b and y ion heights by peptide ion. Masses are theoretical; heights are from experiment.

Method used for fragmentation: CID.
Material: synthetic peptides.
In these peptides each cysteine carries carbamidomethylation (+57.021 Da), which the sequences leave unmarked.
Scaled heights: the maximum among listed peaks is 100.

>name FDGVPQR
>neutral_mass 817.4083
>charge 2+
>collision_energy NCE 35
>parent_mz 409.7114
m/z	RelativeIntensity	Annotation
175.119	2.00	y1
263.103	14.00	b2
303.178	1.00	y2
320.124	6.00	b3
336.177	1.00	y6²⁺
400.230	100.00	y3
419.193	14.00	b4
499.299	3.00	y4
516.245	1.00	b5
556.320	23.00	y5
671.347	2.00	y6

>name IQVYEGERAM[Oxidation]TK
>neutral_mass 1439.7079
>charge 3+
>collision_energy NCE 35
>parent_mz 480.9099
m/z	RelativeIntensity	Annotation
242.150	11.00	b2
341.218	2.00	b3
404.703	2.00	y7²⁺
469.224	3.00	y8²⁺
550.756	12.00	y9²⁺
600.290	100.00	y10²⁺
664.319	9.00	y11²⁺

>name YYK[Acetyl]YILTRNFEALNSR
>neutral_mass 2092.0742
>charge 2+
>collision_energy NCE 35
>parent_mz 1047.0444
m/z	RelativeIntensity	Annotation
327.134	3.00	b2
376.194	5.00	y3
489.278	7.00	y4
497.239	81.98	b3
553.789	2.00	y9²⁺
560.315	100.00	y5
572.313	1.00	b8²⁺
604.313	4.00	y10²⁺
629.335	2.00	b9²⁺
660.303	15.00	b4
660.855	7.00	y11²⁺
689.358	13.00	y6
702.869	2.00	b10²⁺
717.397	8.00	y12²⁺
767.390	2.00	b11²⁺
773.387	9.00	b5
798.928	9.00	y13²⁺
802.909	2.00	b12²⁺
836.426	18.01	y7
859.451	4.00	b13²⁺
883.981	6.00	y14²⁺
886.471	7.00	b6
916.473	4.00	b14²⁺
950.469	48.00	y8
965.513	6.00	y15²⁺
987.519	4.00	b7
1106.570	2.00	y9
1143.620	20.00	b8
1207.618	6.00	y10
1257.663	14.00	b9
1320.702	3.00	y11
1404.731	11.00	b10
1533.774	89.99	b11
1596.849	1.00	y13
1604.811	15.00	b12
1717.895	18.01	b13
1831.938	7.00	b14
1918.970	8.00	b15

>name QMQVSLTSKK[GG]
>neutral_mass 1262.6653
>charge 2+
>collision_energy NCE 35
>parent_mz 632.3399
m/z	RelativeIntensity	Annotation
260.106	6.00	b2
261.156	20.00	y1
388.165	12.00	b3
389.251	12.00	y2
476.283	32.01	y3
487.233	12.00	b4
502.790	6.00	y8²⁺
568.311	5.00	y9²⁺
574.265	5.00	b5
577.330	64.01	y4
687.349	6.00	b6
690.414	30.00	y5
777.446	100.00	y6
788.397	5.00	b7
875.429	3.00	b8
876.515	28.00	y7
1003.524	7.00	b9
1004.573	20.00	y8

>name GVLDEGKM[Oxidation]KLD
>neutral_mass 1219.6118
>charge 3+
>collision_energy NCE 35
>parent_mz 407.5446
m/z	RelativeIntensity	Annotation
157.097	4.00	b2
476.226	5.00	y8²⁺
532.768	100.00	y9²⁺

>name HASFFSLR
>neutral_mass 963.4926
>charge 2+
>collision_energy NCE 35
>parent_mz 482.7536
m/z	RelativeIntensity	Annotation
175.119	3.00	y1
209.103	52.00	b2
296.135	4.00	b3
375.235	3.00	y3
443.204	2.00	b4
522.303	7.00	y4
590.272	2.00	b5
669.372	17.00	y5
677.304	1.00	b6
756.404	100.00	y6
790.388	2.00	b7
827.441	37.99	y7

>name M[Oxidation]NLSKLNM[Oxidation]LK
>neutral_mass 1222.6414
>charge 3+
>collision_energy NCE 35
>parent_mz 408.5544
m/z	RelativeIntensity	Annotation
147.113	4.65	y1
262.086	11.63	b2
317.683	4.65	y5²⁺
352.194	2.33	b6²⁺
375.170	20.94	b3
381.731	100.00	y6²⁺
425.247	53.47	y7²⁺
462.202	2.33	b4
481.789	44.19	y8²⁺
482.733	32.57	b8²⁺
521.275	11.63	y4
539.275	20.94	b9²⁺
590.297	2.33	b5
634.359	9.30	y5

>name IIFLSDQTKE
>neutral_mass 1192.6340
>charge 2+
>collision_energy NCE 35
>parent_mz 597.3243
m/z	RelativeIntensity	Annotation
227.175	29.74	b2
276.155	8.11	y2
374.244	29.74	b3
377.203	5.40	y3
484.240	18.92	y8²⁺
487.328	21.62	b4
505.262	10.81	y4
523.798	24.33	b9²⁺
574.360	16.21	b5
620.289	29.74	y5
689.387	8.11	b6
707.321	45.95	y6
817.445	5.40	b7
820.405	32.42	y7
918.493	21.62	b8
967.473	100.00	y8
1046.588	37.84	b9

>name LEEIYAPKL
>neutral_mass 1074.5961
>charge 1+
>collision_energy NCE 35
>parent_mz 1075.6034
m/z	RelativeIntensity	Annotation
357.250	100.00	y3
372.177	30.00	b3
428.287	50.98	y4
485.261	13.00	b4
591.350	56.98	y5
648.324	11.00	b5
704.434	43.99	y6
719.361	79.98	b6
816.414	29.00	b7
833.477	73.00	y7
944.509	34.01	b8
962.519	36.01	y8

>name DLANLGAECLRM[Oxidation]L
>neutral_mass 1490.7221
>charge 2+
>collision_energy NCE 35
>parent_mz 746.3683
m/z	RelativeIntensity	Annotation
229.118	10.23	b2
279.137	11.36	y2
300.155	5.68	b3
414.198	9.09	b4
419.202	1.14	y6²⁺
435.238	30.69	y3
454.720	2.27	y7²⁺
483.231	6.82	y8²⁺
527.282	22.73	b5
539.773	9.09	y9²⁺
548.323	20.46	y4
584.304	4.54	b6
596.794	12.50	y10²⁺
607.303	12.50	b11²⁺
632.313	46.58	y11²⁺
655.341	19.32	b7
680.821	68.16	b12²⁺
688.855	37.50	y12²⁺
708.353	37.50	y5
784.384	7.95	b8
837.396	38.65	y6
908.433	21.59	y7
944.414	10.23	b9
965.454	100.00	y8
1057.498	12.50	b10
1078.538	20.46	y9
1192.581	11.36	y10
1213.599	22.73	b11
1263.618	6.82	y11

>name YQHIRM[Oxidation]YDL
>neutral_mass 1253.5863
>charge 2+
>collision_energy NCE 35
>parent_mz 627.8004
m/z	RelativeIntensity	Annotation
247.129	2.00	y2
292.129	11.00	b2
410.192	1.00	y3
423.208	5.00	b6²⁺
429.188	16.00	b3
482.239	64.01	y7²⁺
504.740	18.01	b7²⁺
542.272	11.00	b4
546.269	2.00	y8²⁺
557.228	2.00	y4
562.253	100.00	b8²⁺
698.373	7.00	b5
713.329	24.00	y5
826.413	14.00	y6
845.409	4.00	b6
963.472	38.99	y7
1008.472	2.00	b7

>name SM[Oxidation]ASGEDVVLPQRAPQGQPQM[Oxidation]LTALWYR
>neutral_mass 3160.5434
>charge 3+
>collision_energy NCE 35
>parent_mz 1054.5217
m/z	RelativeIntensity	Annotation
338.182	1.00	y2
524.262	2.00	y3
579.208	2.00	b6
647.834	7.00	y10²⁺
694.235	2.00	b7
708.383	2.00	y5
729.356	2.00	b14²⁺
793.303	3.00	b8
809.430	3.00	y6
852.930	13.00	y14²⁺
888.448	5.00	y15²⁺
892.372	10.00	b9
922.515	2.00	y7
934.452	12.00	b18²⁺
966.499	5.00	y16²⁺
1005.456	16.00	b10
1030.528	2.00	y17²⁺
1047.008	4.00	b20²⁺
1079.055	100.00	y18²⁺
1135.597	47.00	y19²⁺
1177.067	3.00	b22²⁺
1185.131	26.00	y20²⁺
1227.591	1.00	b23²⁺
1230.567	2.00	b12
1234.665	9.00	y21²⁺
1292.179	9.00	y22²⁺
1294.661	12.00	y10
1319.652	5.00	b25²⁺
1356.700	3.00	y23²⁺
1385.211	9.00	y24²⁺
1386.668	6.00	b13
1412.692	3.00	b26²⁺
1428.727	7.00	y25²⁺
1457.705	5.00	b14
1464.245	11.00	y26²⁺
1479.741	2.00	y12
1494.223	2.00	b27²⁺
1704.853	1.00	y14
1867.897	2.00	b18